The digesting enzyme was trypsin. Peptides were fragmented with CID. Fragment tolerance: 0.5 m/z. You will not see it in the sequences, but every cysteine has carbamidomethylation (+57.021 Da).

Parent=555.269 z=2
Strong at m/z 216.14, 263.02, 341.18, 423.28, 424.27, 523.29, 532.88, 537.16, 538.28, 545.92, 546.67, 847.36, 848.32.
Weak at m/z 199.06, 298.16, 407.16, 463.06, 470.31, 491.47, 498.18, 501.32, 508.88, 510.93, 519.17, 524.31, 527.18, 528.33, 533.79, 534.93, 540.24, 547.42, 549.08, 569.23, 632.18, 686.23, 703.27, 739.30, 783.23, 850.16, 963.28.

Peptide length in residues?
Residue count: 9.

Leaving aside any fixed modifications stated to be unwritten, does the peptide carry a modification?
Yes. Modification(s): oxidation on M1.

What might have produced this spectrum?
{"M[+15.9949]DPNTQFLK": "99%"}

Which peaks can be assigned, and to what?
b_2	263.02
y_3	407.16
p-H2O++	545.92
b_6-NH3	686.23
b_6	703.27
y_7	847.36
y_7 iso1	848.32
b_7	850.16
b_8	963.28